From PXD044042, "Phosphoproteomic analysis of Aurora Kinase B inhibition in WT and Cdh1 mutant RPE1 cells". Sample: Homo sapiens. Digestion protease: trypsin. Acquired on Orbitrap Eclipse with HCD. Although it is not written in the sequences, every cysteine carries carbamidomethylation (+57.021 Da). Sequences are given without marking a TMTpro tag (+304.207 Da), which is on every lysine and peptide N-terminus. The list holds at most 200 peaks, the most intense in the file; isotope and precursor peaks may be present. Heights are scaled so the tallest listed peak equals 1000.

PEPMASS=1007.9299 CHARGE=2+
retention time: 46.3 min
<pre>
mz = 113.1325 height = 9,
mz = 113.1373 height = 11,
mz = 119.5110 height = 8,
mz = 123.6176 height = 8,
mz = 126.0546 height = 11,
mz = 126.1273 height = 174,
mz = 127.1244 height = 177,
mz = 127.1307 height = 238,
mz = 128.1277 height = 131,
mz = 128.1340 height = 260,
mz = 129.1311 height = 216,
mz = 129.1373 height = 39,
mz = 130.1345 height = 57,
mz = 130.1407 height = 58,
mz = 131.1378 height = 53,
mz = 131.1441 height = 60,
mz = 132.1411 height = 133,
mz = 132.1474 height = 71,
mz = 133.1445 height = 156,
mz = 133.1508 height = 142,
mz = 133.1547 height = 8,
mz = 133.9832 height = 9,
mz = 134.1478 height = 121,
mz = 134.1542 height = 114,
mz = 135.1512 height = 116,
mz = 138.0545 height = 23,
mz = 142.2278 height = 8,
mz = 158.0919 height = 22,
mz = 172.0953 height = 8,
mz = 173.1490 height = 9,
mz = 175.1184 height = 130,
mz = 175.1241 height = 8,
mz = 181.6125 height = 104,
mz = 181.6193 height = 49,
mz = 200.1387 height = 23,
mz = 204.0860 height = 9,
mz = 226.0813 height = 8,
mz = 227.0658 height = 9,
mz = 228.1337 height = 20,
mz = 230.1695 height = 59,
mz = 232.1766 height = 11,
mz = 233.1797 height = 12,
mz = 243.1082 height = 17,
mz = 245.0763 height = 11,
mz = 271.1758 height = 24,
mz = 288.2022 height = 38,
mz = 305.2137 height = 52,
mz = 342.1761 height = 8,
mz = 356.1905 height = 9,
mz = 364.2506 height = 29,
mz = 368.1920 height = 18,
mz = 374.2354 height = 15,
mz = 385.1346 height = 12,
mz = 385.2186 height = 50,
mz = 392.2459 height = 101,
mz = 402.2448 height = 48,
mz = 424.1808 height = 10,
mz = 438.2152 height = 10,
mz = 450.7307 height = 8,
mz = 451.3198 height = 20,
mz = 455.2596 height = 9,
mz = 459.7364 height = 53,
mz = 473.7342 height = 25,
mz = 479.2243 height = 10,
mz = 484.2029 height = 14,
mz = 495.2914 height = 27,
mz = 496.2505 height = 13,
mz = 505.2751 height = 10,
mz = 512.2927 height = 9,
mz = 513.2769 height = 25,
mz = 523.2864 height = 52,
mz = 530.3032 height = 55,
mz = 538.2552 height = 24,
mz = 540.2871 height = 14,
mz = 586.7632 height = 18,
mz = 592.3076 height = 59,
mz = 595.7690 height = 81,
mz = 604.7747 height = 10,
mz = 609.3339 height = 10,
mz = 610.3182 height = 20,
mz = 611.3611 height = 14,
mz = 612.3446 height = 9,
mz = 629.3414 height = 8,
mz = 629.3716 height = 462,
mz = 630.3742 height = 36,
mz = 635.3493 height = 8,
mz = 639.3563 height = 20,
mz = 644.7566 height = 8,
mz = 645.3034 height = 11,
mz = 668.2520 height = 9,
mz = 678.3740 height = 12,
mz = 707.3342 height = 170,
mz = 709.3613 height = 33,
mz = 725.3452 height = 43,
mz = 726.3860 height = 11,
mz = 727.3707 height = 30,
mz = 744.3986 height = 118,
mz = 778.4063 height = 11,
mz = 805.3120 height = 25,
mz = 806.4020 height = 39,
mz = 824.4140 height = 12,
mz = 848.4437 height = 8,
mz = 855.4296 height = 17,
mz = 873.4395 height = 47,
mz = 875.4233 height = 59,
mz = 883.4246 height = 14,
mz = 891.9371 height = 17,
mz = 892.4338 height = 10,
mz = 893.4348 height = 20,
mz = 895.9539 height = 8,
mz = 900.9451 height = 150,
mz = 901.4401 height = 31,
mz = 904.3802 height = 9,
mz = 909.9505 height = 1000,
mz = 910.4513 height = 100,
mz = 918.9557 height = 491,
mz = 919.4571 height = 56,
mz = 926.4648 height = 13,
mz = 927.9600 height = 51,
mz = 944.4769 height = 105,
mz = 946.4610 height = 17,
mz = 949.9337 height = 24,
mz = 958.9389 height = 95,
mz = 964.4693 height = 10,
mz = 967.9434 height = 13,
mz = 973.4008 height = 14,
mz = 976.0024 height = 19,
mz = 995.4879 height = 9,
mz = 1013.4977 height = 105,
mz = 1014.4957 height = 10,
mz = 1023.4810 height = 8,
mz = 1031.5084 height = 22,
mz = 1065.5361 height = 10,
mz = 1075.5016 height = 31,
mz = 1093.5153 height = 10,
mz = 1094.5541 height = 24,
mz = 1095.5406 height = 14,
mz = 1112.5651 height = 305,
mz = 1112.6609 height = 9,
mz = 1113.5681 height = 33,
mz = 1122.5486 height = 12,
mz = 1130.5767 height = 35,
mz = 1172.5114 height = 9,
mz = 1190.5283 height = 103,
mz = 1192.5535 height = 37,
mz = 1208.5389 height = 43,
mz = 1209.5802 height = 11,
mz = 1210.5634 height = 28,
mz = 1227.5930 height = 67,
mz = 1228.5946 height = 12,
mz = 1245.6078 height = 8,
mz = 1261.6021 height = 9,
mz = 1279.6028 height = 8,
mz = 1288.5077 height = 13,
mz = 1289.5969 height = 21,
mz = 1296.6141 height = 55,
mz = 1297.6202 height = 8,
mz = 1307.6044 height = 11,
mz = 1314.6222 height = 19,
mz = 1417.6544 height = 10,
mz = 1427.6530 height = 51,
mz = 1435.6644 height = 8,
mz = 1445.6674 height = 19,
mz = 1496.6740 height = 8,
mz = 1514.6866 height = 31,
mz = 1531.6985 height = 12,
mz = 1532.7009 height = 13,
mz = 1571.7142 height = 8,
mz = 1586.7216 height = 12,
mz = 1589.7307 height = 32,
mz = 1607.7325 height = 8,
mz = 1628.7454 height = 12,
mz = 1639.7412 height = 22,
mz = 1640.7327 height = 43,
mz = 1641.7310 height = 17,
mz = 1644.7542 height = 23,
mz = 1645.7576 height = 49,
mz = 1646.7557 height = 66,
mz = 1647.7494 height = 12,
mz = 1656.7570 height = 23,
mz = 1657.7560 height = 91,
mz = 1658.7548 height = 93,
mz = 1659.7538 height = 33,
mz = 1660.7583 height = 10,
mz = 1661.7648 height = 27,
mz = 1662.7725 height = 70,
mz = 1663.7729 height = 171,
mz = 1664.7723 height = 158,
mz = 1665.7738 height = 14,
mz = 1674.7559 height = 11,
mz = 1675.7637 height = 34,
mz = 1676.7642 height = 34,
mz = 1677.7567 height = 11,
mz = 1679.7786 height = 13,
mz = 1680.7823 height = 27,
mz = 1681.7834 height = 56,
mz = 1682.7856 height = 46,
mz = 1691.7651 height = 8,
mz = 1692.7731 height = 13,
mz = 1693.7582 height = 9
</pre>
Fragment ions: 175.1184 y1, 288.2022 y2, 402.2448 y3, 530.3032 y4, 629.3716 y5, 744.3986 y6, 873.4395 y7, 944.4769 y8, 392.2459 b1, 523.2864 b2, 805.3120 b4, 904.3802 b5, 158.0919 y1-NH3, 271.1758 y2-NH3, 385.2186 y3-NH3, 512.2927 y4-H2O, 513.2769 y4-NH3, 612.3446 y5-NH3, 726.3860 y6-H2O, 727.3707 y6-NH3, 855.4296 y7-H2O, 926.4648 y8-H2O, 1013.4977 y9-H3PO4, 1112.5651 y10-H3PO4, 1227.5930 y11-H3PO4, 505.2751 b2-H2O, 592.3076 b3-H3PO4, 707.3342 b4-H3PO4, 806.4020 b5-H3PO4, 973.4008 b6-H3PO4, 1288.5077 b9-H3PO4, 364.2506 a1, 495.2914 a2, 958.9389 prec-H3PO4²⁺, 342.1761 internal VQN, 356.1905 internal QNL, 455.2596 internal VQNL, 305.2137 tag ion, 126.1273 reporter, 127.1244 reporter, 127.1307 reporter, 128.1277 reporter, 128.1340 reporter, 129.1311 reporter, 129.1373 reporter, 130.1345 reporter, 130.1407 reporter, 131.1378 reporter, 131.1441 reporter, 132.1411 reporter, 132.1474 reporter, 133.1445 reporter, 133.1508 reporter, 133.1547 reporter, 134.1478 reporter, 134.1542 reporter, 135.1512 reporter, 630.3742 y5 13C, 1014.4957 y9-H3PO4 13C, 1113.5681 y10-H3PO4 13C, 1228.5946 y11-H3PO4 13C
Best candidate: SMS(ph)DVS(ph)AEDVQNLR (85%) or S(ph)MSDVS(ph)AEDVQNLR (10%)
The site of the modification is ambiguous.
Modifications: phosphorylation on S3 and phosphorylation on S6
Elemental formula: C69[13C]7H130N20[15N]2O35P2S
Calculated monoisotopic mass: 2013.8440 Da
Error: +0.6 ppm
Share of listed intensity explained: 49%
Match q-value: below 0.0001
Measured neutral mass: 2013.845 Da
Residues whose order the peaks leave open: S3-D4